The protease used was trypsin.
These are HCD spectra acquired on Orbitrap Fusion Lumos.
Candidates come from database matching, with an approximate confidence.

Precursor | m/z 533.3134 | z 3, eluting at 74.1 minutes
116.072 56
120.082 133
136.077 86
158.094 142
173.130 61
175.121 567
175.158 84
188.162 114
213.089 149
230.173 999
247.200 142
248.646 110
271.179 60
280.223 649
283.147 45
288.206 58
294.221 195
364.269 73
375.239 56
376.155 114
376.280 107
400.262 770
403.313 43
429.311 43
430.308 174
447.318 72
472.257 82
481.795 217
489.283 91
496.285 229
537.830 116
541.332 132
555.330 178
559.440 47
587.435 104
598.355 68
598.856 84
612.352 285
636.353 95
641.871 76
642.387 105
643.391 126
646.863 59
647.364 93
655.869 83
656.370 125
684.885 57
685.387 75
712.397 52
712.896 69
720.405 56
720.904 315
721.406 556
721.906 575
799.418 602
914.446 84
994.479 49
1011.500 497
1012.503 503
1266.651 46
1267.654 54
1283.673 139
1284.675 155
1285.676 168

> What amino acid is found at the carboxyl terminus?
R, that is, arginine.

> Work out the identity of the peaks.
m/z 175.121: y1 +R
m/z 288.206: y2 +L
m/z 375.239: y3 +S
m/z 489.283: y4 +N
m/z 636.353: y5 +F
m/z 799.418: y6 +Y
m/z 914.446: y7 +D
m/z 1011.500: y8 +P
m/z 587.435: b1 +(tmt)-K(tmt)
m/z 294.221: b1²⁺
m/z 400.262: b3²⁺ +PD
m/z 481.795: b4²⁺ +Y
m/z 555.330: b5²⁺ +F
m/z 612.352: b6²⁺ +N
m/z 655.869: b7²⁺ +S
m/z 158.094: y1-NH3
m/z 271.179: y2-NH3
m/z 472.257: y4-NH3
m/z 994.479: y8-NH3
m/z 646.863: b7-H2O²⁺
m/z 559.440: a1
m/z 376.155: int(PDY)
m/z 120.082: immonium F
m/z 136.077: immonium Y
m/z 230.173: whole tag
m/z 647.364: b7-H2O²⁺ iso1
m/z 656.370: b7²⁺ iso1
m/z 1012.503: y8 iso1

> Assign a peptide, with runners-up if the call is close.
(tmt)-K(tmt)PDYFNSLR (0.99)

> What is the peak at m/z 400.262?
m/z 400.262 = b3²⁺; the first 3 residues (KPD), charge 2+.

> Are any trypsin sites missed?
No.

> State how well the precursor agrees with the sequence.
Calc. m/z 533.3083, error +9.6 ppm.